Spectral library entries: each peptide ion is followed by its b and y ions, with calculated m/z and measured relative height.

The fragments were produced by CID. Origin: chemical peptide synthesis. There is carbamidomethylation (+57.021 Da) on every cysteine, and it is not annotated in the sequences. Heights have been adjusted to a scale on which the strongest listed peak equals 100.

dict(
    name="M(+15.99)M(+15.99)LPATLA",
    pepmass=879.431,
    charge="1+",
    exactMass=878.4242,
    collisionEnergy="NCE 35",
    mzs=np.array([295.078, 408.162, 472.277, 576.252, 585.361, 677.300, 790.384]),
    intensities=np.array([4, 9, 33, 10, 9, 22, 100]),
    ion=["b2", "b3", "y5", "b5", "y6", "b6", "b7"]
)

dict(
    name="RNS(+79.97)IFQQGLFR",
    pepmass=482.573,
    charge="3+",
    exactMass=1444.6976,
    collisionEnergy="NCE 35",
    mzs=np.array([175.119, 219.578, 271.151, 276.121, 310.679, 322.187, 349.655, 374.709, 413.684, 435.271, 438.150, 448.243, 492.293, 506.224, 551.234, 562.766, 588.284, 620.352, 636.300, 645.306, 698.302, 748.410, 826.361, 1011.441]),
    intensities=np.array([8, 1, 9, 18, 14, 27, 28, 50, 41, 17, 10, 29, 100, 14, 16, 16, 17, 68, 5, 2, 36, 10, 12, 1]),
    ion=["y1", "b3++", "b2", "b4++", "y5++", "y2", "b5++", "y6++", "b6++", "y3", "b3", "y7++", "y4", "b8++", "b4", "b9++", "y9++", "y5", "b10++", "y10++", "b5", "y6", "b6", "b8"]
)

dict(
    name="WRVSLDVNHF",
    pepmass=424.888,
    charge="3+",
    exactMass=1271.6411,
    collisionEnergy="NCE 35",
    mzs=np.array([166.086, 258.632, 265.148, 303.145, 316.145, 321.690, 343.188, 372.687, 379.203, 416.203, 417.188, 428.737, 442.256, 465.738, 485.759, 516.257, 529.288, 543.788, 554.288, 631.283, 642.372, 744.367, 757.399]),
    intensities=np.array([22, 26, 9, 6, 35, 36, 11, 19, 99, 26, 66, 1, 8, 10, 2, 85, 30, 29, 27, 100, 35, 7, 23]),
    ion=["y1", "y4++", "b4++", "y2", "y5++", "b5++", "b2", "y6++", "b6++", "y7++", "y3", "b7++", "b3", "y8++", "b8++", "y4", "b4", "y9++", "b9++", "y5", "b5", "y6", "b6"]
)

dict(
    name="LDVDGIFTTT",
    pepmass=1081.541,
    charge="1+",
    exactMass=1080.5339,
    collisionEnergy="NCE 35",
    mzs=np.array([443.214, 469.229, 500.235, 582.313, 613.319, 639.335, 754.362, 760.388, 853.430, 861.435, 962.483, 968.457]),
    intensities=np.array([3, 6, 17, 5, 42, 5, 15, 74, 31, 65, 100, 23]),
    ion=["b4", "y4", "b5", "y5", "b6", "y6", "y7", "b7", "y8", "b8", "b9", "y9"]
)

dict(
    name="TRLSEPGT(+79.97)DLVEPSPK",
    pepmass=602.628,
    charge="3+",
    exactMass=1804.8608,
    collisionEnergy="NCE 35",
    mzs=np.array([186.124, 244.166, 258.156, 279.150, 294.161, 328.684, 331.198, 342.687, 371.240, 385.226, 428.250, 442.740, 458.272, 461.705, 519.219, 533.247, 557.293, 561.758, 575.761, 587.315, 625.295, 656.361, 674.805, 684.367, 689.816, 718.321, 738.343, 741.389, 769.445, 774.863, 781.859, 830.385, 852.914, 884.472, 922.403, 1037.430, 1150.514]),
    intensities=np.array([1, 14, 2, 2, 2, 4, 5, 2, 8, 6, 41, 12, 5, 25, 22, 4, 68, 65, 100, 8, 50, 80, 5, 2, 37, 4, 3, 1, 15, 4, 12, 4, 1, 18, 5, 11, 4]),
    ion=["b3++", "y2", "b2", "y5++", "b5++", "y6++", "y3", "b6++", "b3", "y7++", "y4", "y8++", "b4", "b8++", "b9++", "y9++", "y5", "y10++", "b10++", "b5", "b11++", "y6", "y12++", "b6", "b12++", "y13++", "b13++", "b7", "y7", "y14++", "b14++", "b15++", "y15++", "y8", "b8", "b9", "b10"]
)

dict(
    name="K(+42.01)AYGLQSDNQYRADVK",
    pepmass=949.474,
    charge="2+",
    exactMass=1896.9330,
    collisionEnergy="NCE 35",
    mzs=np.array([361.208, 405.213, 432.245, 462.235, 574.273, 575.319, 588.346, 598.289, 703.377, 718.860, 733.855, 747.371, 751.410, 769.373, 790.409, 826.887, 828.902, 864.421, 876.421, 879.468, 905.436, 993.511, 1019.479, 1108.538, 1147.538, 1195.570, 1310.601, 1323.629, 1436.713, 1466.702, 1493.734, 1537.739, 1652.766, 1656.798, 1751.835]),
    intensities=np.array([4, 20, 4, 8, 2, 12, 10, 1, 13, 3, 7, 17, 13, 4, 4, 69, 60, 11, 19, 7, 36, 78, 3, 12, 7, 42, 4, 22, 6, 10, 17, 5, 100, 6, 5]),
    ion=["y3", "b3", "y4", "b4", "b10++", "b5", "y5", "y10++", "b6", "y12++", "b12++", "y13++", "y6", "b13++", "b7", "b14++", "y14++", "y15++", "b15++", "y7", "b8", "y8", "b9", "y9", "b10", "y10", "b11", "y11", "y12", "b12", "y13", "b13", "b14", "y14", "b15"]
)

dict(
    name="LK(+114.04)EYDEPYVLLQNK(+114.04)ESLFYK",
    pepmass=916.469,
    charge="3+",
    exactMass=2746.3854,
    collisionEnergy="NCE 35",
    mzs=np.array([310.176, 329.184, 356.229, 382.185, 457.245, 485.272, 495.232, 514.774, 570.329, 571.796, 576.764, 626.298, 635.825, 648.335, 657.361, 682.840, 692.367, 739.382, 748.909, 763.362, 786.403, 798.443, 803.412, 860.433, 879.975, 892.405, 928.501, 981.502, 989.457, 993.023, 1028.541, 1046.023, 1050.536, 1089.539, 1132.068, 1142.584, 1146.081, 1152.521, 1196.589, 1219.616, 1251.589, 1270.643, 1301.147, 1317.658, 1364.673, 1383.727, 1477.757, 1496.811, 1595.879, 1605.816, 1719.859, 1855.995]),
    intensities=np.array([25, 1, 17, 3, 39, 28, 7, 3, 20, 13, 12, 33, 7, 11, 46, 26, 34, 5, 34, 28, 43, 12, 1, 16, 17, 43, 32, 12, 5, 33, 25, 12, 25, 9, 37, 59, 12, 25, 100, 30, 50, 55, 30, 3, 37, 38, 22, 24, 3, 8, 3, 1]),
    ion=["y2", "y5++", "b2", "b5++", "y3", "b3", "b7++", "y7++", "y4", "y8++", "b8++", "b9++", "y9++", "b4", "y5", "b10++", "y10++", "b11++", "y11++", "b5", "y6", "y12++", "b12++", "b13++", "y13++", "b6", "y14++", "b14++", "b7", "y15++", "y7", "b15++", "y16++", "b16++", "y17++", "y8", "b17++", "b8", "y18++", "b18++", "b9", "y9", "b19++", "y19++", "b10", "y10", "b11", "y11", "y12", "b12", "b13", "y14"]
)

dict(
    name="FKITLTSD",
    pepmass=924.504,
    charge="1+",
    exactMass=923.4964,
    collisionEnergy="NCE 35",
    mzs=np.array([276.171, 322.124, 389.255, 435.209, 490.302, 536.256, 603.386, 649.340, 704.434, 777.435, 791.466]),
    intensities=np.array([3, 6, 10, 2, 27, 10, 94, 15, 100, 5, 85]),
    ion=["b2", "y3", "b3", "y4", "b4", "y5", "b5", "y6", "b6", "y7", "b7"]
)